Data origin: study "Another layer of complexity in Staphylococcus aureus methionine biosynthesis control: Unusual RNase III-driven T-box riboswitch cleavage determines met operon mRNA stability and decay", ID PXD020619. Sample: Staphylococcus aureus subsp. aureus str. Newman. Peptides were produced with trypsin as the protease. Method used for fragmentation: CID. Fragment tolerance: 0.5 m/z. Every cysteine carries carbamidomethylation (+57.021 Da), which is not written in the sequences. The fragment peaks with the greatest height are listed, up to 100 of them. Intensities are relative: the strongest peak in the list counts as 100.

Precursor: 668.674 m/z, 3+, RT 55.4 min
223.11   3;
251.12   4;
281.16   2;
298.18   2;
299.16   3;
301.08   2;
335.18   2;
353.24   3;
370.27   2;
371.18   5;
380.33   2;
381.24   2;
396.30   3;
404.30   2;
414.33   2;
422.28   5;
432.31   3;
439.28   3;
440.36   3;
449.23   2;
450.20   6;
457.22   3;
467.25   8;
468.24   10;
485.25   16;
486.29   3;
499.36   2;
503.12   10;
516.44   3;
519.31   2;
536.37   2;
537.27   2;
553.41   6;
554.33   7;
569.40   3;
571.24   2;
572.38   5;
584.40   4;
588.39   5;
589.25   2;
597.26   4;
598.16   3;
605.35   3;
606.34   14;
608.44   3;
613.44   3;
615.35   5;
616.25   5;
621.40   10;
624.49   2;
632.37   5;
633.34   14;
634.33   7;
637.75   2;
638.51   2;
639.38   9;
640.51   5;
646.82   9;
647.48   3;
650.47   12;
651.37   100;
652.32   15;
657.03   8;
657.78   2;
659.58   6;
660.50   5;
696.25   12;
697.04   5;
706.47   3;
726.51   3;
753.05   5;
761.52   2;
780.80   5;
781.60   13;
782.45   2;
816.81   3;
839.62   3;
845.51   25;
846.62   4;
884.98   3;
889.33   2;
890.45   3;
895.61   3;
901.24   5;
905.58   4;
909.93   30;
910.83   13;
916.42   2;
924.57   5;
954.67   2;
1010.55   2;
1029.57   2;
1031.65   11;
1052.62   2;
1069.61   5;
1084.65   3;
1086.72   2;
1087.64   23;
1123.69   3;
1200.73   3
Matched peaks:
y3 +GER[Label:13C(6)15N(4)] 371.18
y10²⁺ 597.26
y11²⁺ +V 646.82
y12²⁺ +V 696.25
y13²⁺ +I 753.05
y14²⁺ +G 781.60
y17²⁺ +EGA 909.93
b7 613.44
y16²⁺ or y7-H2O 845.51
Peptide call: GQEGAGIVVSDQNELK[Label:13C(6)15N(2)]GER[Label:13C(6)15N(4)]
Certainty: firm, 99%
Elemental formula: C69[13C]12H136N20[15N]6O32
Monoisotopic mass: 2003.0039 Da
Bond coverage: 7 of 18
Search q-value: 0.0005
Source protein: Amidophosphoribosyltransferase (purF, P65831)
Protein positions: 37-55
Observed mass: 2003.000 Da
Residues the ladder does not order: G1-Q2, E3-A5, S10-K16, G17-R19